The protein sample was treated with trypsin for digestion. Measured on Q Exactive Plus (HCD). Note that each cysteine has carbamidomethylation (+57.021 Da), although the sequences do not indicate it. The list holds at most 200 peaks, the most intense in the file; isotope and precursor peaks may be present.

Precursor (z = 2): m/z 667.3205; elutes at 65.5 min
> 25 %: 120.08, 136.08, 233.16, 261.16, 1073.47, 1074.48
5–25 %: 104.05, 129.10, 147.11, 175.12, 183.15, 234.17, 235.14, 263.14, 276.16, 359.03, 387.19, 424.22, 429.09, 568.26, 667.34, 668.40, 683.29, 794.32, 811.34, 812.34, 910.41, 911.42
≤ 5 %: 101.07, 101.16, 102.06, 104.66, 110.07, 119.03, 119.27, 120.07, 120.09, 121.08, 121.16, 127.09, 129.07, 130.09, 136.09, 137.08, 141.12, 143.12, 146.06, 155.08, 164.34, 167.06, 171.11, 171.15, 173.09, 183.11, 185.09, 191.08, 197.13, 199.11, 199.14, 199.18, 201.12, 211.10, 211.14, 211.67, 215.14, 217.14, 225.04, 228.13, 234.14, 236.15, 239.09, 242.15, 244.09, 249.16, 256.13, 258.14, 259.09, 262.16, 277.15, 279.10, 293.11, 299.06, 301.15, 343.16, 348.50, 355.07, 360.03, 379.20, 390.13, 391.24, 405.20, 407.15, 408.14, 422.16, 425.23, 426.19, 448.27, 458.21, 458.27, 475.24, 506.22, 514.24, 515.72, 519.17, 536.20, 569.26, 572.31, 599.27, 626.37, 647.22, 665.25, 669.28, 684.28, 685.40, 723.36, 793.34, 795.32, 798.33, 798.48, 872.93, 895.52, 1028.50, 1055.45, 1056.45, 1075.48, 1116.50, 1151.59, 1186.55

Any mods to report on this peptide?
No, none to report.

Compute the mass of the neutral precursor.
The expression (m/z − 1.00728) × 2 evaluates to 1332.626 Da.

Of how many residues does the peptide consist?
Residues: 10.

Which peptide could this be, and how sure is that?
FIYVQDYEEK - 99%

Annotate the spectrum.
- imm Q, 101.07
- imm E, 102.06
- imm F, 120.08
- imm F isotope, 121.08
- y1-H2O, 129.10
- y1-NH3, 130.09
- imm Y, 136.08
- imm Y isotope, 137.08
- y1, 147.11
- internal VQ, 228.13
- a2, 233.16
- a2 isotope, 234.17
- internal YV-CO, 235.14
- internal YV-CO isotope, 236.15
- internal QD, 244.09
- internal IY-CO, 249.16
- y2-H2O, 258.14
- internal EE, 259.09
- b2, 261.16
- b2 isotope, 262.16
- internal YV, 263.14
- y2, 276.16
- internal IY, 277.15
- internal DY, 279.10
- internal YE, 293.11
- internal VQD, 343.16
- y3-H2O, 387.19
- y3, 405.20
- internal QDY, 407.15
- internal YEE, 422.16
- b3, 424.22
- b3 isotope, 425.23
- internal YVQD, 506.22
- internal QDYE, 536.20
- y4, 568.26
- y4 isotope, 569.26
- y5, 683.29
- y6-H2O, 793.34
- y6-NH3, 794.32
- y6-NH3 isotope, 795.32
- y6, 811.34
- y6 isotope, 812.34
- y7, 910.41
- y7 isotope, 911.42
- y8-H2O, 1055.45
- y8-NH3, 1056.45
- y8, 1073.47
- y8 isotope, 1074.48
- y8 2nd isotope, 1075.48
- y9, 1186.55

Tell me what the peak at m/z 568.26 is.
That's y4 at m/z 568.26, in other words the last 4 residues (YEEK), charge 1+.